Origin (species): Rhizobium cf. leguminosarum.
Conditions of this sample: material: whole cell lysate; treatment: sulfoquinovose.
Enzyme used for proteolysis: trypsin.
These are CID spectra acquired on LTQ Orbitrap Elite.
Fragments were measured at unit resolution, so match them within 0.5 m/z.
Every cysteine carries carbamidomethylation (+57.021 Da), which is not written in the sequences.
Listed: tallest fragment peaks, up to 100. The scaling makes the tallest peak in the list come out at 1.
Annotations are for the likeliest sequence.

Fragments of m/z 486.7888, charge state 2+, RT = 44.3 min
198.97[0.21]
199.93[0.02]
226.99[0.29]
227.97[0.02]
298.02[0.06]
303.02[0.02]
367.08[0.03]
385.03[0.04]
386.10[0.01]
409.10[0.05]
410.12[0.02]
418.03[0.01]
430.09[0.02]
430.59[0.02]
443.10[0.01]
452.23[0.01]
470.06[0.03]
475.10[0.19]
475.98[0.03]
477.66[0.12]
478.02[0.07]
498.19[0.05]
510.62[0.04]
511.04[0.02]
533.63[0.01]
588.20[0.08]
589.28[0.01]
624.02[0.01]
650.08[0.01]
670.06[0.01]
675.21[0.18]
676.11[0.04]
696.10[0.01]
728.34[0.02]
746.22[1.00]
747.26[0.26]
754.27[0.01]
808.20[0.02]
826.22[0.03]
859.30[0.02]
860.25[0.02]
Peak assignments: 303.02 (y3); 418.03 (y4); 475.10 (y5); 588.20 (y6); 675.21 (y7); 746.22 (y8); 859.30 (y9); 226.99 (b2); 298.02 (b3); 385.03 (b4); 498.19 (b5); 826.22 (b9); 728.34 (y8-H2O); 367.08 (b4-H2O); 198.97 (a2); 477.66 (p-H2O(2+)); 386.10 (b4+i); 475.98 (y5+i); 589.28 (y6+i); 676.11 (y7+i); 747.26 (y8+i); 860.25 (y9+i)
Peptide call: LLASLGDGVK
How sure: 99%
Other possibilities: none close
Modifications: none
Molecular formula: C43H77N11O14
Explained intensity: 87%
Bonds covered: 8 of 9
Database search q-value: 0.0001
Neutral mass: 971.563 Da